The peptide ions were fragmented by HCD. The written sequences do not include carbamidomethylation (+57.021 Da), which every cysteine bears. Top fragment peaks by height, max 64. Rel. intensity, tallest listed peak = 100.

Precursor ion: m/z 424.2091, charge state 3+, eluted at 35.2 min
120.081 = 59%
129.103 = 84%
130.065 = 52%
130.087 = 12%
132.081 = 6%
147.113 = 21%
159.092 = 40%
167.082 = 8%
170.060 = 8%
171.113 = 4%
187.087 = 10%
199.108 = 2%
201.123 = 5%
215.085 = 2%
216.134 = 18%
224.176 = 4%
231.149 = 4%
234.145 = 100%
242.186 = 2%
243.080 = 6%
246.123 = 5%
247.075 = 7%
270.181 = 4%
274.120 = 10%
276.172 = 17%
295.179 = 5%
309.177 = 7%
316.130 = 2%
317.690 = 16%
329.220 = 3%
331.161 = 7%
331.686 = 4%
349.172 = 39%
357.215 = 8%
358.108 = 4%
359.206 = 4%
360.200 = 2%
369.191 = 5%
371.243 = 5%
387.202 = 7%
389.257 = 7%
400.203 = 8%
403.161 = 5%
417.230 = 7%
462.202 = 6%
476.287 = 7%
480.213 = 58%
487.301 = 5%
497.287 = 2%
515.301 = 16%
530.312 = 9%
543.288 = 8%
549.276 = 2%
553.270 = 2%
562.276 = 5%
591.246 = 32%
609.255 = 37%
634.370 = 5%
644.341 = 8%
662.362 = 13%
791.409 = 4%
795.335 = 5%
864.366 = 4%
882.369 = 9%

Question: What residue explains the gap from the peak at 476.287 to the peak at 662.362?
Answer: With a residue mass of 186.079, tryptophan (W) matches the gap of 186.075.

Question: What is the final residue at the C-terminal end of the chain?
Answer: The residue is lysine (K).

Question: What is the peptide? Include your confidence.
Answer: FKISWEMDSK (prob. 99%)

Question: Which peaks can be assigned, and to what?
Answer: {"immonium F": 120.081, "y1-H2O": 129.103, "y1-NH3": 130.087, "y1": 147.113, "immonium W": 159.092, "internal IS": 201.123, "y2-H2O": 216.134, "y2": 234.145, "internal KI": 242.186, "internal SW-CO": 246.123, "internal MD": 247.075, "internal SW": 274.120, "b2": 276.172, "internal WE": 316.130, "internal KIS": 329.220, "y3-H2O": 331.161, "b5++": 331.686, "y3": 349.172, "b3-H2O": 371.243, "b6-H2O++": 387.202, "b3": 389.257, "internal SWE": 403.161, "y4-H2O": 462.202, "b4": 476.287, "y4": 480.213, "internal KISW": 515.301, "y9-H2O++": 553.270, "y9++": 562.276, "y5-H2O": 591.246, "y5": 609.255, "a5": 634.370, "b5": 662.362, "b6": 791.409, "y6": 795.335, "y7": 882.369}

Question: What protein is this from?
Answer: Phytanoyl-CoA hydroxylase-interacting protein-like (PHYHIPL, Q96FC7), residues 66 to 75.